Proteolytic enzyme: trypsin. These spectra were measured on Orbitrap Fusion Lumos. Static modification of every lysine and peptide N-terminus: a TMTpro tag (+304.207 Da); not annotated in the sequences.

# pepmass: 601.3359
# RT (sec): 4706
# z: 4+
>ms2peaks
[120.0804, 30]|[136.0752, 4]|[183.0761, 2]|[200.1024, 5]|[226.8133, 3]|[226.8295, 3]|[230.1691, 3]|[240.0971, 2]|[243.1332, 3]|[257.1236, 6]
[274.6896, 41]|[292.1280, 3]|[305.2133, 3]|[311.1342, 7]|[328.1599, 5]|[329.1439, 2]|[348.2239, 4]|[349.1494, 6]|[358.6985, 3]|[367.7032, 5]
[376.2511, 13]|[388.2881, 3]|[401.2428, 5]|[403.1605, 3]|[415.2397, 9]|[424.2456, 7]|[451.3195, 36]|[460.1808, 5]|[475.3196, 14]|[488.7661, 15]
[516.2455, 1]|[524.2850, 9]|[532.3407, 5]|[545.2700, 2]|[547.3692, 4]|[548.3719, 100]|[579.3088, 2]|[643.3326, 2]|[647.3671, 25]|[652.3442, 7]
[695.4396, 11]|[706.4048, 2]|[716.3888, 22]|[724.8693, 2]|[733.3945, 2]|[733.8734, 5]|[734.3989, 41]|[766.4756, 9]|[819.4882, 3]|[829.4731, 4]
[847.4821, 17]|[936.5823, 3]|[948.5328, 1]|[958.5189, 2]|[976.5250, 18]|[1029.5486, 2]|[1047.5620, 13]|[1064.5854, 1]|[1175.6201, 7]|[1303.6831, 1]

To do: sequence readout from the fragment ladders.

Precursor m/z 601.3359 at 4+ works out to 2401.314 Da neutral mass.

y series from the C-terminal end, starting value H2O + H+ (19.018):
y1 451.3195: +432.3017 = K(+304.21)
y2 548.3719: +97.0524 = P
y3 695.4396: +147.0677 = F
y4 766.4756: +71.0360 = A
y6 936.5823: +170.1067 = a gap, perhaps A + V, or G + L/I
Final y -> MH+: 1465.74 = residues not identified by this step

Beginning at a proton (1.007), read the b ions from the N-terminus:
b1 376.2511: +375.2438 = A with the terminal +304.21
b2 475.3196: +99.0685 = V
b3 532.3407: +57.0211 = G
b4 647.3671: +115.0264 = D
b5 734.3989: +87.0318 = S
b6 847.4821: +113.0832 = L/I
b7 976.5250: +129.0429 = E
b8 1047.5620: +71.0370 = A
b9 1175.6201: +128.0581 = Q
b10 1303.6831: +128.0630 = Q

b 1303.6831 plus y 936.5823 differs from the neutral mass plus two protons by 163.06 = Y

That gives AVGDSLEAQQY<170.1067>AFPK; these steps do not settle the rest. Any L could be I.

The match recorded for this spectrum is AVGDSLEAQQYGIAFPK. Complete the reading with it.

GI accounts for the 170.1067 gap (calc. 170.106).
The whole peptide comes to 2401.314 Da, against 2401.314 measured.

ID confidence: high, 99%
Assigned peaks: immonium F (120.0804), immonium Y (136.0752), internal AQ (200.1024), internal LE (243.1332), internal QQ (257.1236), y2^2 (274.6896), internal QY (292.1280), tag ion (305.2133), internal EAQ-H2O (311.1342), internal AQQ (328.1599), internal EAQ (329.1439), y3^2 (348.2239), internal QYG (349.1494), b1 (376.2511), y1 (451.3195), b2 (475.3196), b3 (532.3407), y2 (548.3719), b4 (647.3671), y3 (695.4396), a5 (706.4048), b5-H2O (716.3888), b5 (734.3989), y4 (766.4756), a6 (819.4882), b6-H2O (829.4731), b6 (847.4821), y6 (936.5823), a7 (948.5328), b7-H2O (958.5189), b7 (976.5250), b8-H2O (1029.5486), b8 (1047.5620), b9 (1175.6201), b10 (1303.6831)